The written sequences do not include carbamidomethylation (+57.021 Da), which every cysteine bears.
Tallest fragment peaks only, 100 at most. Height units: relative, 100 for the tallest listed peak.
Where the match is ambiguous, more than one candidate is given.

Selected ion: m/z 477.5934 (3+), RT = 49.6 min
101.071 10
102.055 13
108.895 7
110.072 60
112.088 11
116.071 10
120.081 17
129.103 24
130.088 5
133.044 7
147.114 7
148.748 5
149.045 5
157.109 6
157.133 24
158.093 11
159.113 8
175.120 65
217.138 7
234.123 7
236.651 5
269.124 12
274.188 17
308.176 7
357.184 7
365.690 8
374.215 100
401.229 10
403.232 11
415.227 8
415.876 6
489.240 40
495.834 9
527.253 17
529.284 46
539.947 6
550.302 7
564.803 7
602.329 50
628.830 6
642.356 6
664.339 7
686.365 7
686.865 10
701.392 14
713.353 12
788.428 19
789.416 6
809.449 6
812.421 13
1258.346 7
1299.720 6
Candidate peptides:
* RRACVSVLDAQR (prob. 99%)
Elemental formula: C57H103N23O18S
Precursor error: +0.8 ppm
Cleavages seen: 8 of 11
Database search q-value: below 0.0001
Species: Leishmania tarentolae
Labelled peaks:
m/z 101.071: imm. Q
m/z 112.088: imm. R-17
m/z 133.044: imm. C(cam)
m/z 157.109: b2(2+)
m/z 158.093: y1-17
m/z 175.120: y1
m/z 357.184: y3-17
m/z 365.690: b6(2+)
m/z 374.215: y3
m/z 415.227: b7(2+)
m/z 489.240: y4
m/z 527.253: b4-17
m/z 529.284: b9(2+)
m/z 564.803: b10(2+)
m/z 602.329: y5
m/z 628.830: b11(2+)
m/z 701.392: y6
m/z 713.353: b6-17
m/z 788.428: y7
m/z 812.421: b7-17

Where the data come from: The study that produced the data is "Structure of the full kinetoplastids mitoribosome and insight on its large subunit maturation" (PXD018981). Species in the dataset: Leishmania tarentolae and Trypanosoma cruzi cruzi. Cryo-EM study of mitoribosomes purified from the kinetoplastid parasites Leishmania tarentolae and Trypanosoma cruzi. Proteomics of the purified mitoribosome samples identifies their protein composition. The two species are analysed separately, without a treatment comparison. Protease for the digest: trypsin. Mass spectrometer: Q Exactive.